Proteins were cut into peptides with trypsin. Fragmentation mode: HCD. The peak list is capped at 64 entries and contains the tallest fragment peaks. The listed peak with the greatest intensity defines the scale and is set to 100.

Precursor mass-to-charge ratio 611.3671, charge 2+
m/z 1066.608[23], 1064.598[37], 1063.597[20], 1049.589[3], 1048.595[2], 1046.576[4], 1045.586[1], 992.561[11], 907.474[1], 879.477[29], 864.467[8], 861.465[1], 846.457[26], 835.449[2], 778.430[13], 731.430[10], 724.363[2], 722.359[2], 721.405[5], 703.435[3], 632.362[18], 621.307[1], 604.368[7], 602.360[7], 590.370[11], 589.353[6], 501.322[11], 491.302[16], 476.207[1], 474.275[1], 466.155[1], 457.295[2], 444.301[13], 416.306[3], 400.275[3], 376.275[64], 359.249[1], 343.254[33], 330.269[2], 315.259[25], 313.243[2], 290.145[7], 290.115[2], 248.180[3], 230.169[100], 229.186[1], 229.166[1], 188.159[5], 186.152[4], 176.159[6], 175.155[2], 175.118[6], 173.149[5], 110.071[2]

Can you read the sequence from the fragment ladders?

The precursor appears at m/z 611.3671 with charge 2+; its neutral mass is 1220.720 Da.

From the C-terminus, the y series, with water plus one proton (19.018) as its origin:
y1 376.275: +357.257 = K(+229.16)
y2 491.302: +115.027 = D
y3 590.370: +99.068 = V
y4 721.405: +131.035 = M
y5 778.430: +57.025 = G
y6 879.477: +101.047 = T
Gap between the last y ion and the whole peptide (MH+): 342.25 = L/I with the terminal +229.16

The b ions, taken from the N-terminus, build up from a proton (1.007):
b1 343.254: +342.247 = L/I with the terminal +229.16
b2 444.301: +101.047 = T
b3 501.322: +57.021 = G
b4 632.362: +131.040 = M
b5 731.430: +99.068 = V
b6 846.457: +115.027 = D
End of the b ladder to MH+ - H2O: 357.26 = K(+229.16)

[TMT6plex]-LTGMVDK[TMT6plex] is the matched peptide, and its calculated mass is 1220.720 Da. Caveat: nothing in these steps tells L from I.

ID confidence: 0.99
Fragment assignments: 230.17 intact tag, 290.12 internal TGM, 315.26 a1+, 343.25 b1+, 359.25 y1-NH3+, 376.28 y1+, 416.31 a2+, 444.30 b2+, 474.28 y2-NH3+, 491.30 y2+, 501.32 b3+, 590.37 y3+, 602.36 parent-H2O++, 604.37 a4+, 632.36 b4+, 703.44 a5+, 721.41 y4+, 731.43 b5+, 778.43 y5+, 846.46 b6+, 861.47 y6-H2O+, 879.48 y6+